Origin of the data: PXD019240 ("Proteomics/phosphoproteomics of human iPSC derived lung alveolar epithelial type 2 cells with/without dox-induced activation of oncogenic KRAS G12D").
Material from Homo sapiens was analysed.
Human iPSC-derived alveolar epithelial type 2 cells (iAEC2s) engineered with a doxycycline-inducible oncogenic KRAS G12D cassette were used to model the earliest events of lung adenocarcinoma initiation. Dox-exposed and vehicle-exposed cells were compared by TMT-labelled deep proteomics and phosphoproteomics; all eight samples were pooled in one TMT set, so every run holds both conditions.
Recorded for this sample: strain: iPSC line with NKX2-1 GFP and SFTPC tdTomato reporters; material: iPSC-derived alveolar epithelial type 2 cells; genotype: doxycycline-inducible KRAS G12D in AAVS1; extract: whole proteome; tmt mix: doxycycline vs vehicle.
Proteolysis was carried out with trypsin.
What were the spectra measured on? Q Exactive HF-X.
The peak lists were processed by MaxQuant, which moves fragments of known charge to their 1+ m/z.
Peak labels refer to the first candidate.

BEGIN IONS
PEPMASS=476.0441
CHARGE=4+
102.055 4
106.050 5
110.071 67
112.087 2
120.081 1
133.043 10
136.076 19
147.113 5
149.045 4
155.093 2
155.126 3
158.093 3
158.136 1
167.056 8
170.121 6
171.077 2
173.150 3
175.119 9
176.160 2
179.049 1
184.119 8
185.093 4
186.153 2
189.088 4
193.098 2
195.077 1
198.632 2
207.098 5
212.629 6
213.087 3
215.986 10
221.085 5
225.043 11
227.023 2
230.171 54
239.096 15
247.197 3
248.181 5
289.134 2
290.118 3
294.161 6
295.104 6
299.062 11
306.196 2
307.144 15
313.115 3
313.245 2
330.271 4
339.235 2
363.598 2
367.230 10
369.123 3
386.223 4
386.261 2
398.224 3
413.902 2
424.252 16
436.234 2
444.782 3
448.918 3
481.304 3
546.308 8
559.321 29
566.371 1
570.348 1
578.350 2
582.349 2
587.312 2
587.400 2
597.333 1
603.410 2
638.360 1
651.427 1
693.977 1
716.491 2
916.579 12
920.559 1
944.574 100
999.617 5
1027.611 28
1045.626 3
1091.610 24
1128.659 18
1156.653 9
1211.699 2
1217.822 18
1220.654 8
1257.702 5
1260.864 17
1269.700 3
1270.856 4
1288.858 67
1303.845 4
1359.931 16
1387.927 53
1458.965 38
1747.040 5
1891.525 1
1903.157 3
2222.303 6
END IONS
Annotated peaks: 603.410 = y3 +NLK(+229.16), 716.491 = y4 +I, 367.230 = b1 +(+229.16)-H, 184.119 = b1^2, 424.252 = b2 +G, 212.629 = b2^2, 339.235 = a1, 102.055 = imm. E, 110.071 = imm. H, 120.081 = imm. F, 230.171 = whole tag
Candidate peptides: {"(+229.16)-HGK(+229.16)AEGFINLK(+229.16)": "90%"}
Modified residues: a TMT 6/10/11-plex tag on the N-terminus, a TMT 6/10/11-plex tag on K3 and a TMT 6/10/11-plex tag on K11
Theoretical neutral mass: 1900.1503 Da
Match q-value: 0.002
Taxon: Homo sapiens
Neutral mass: 1900.147 Da
Order not shown by the fragments: K3-F7, N9-K11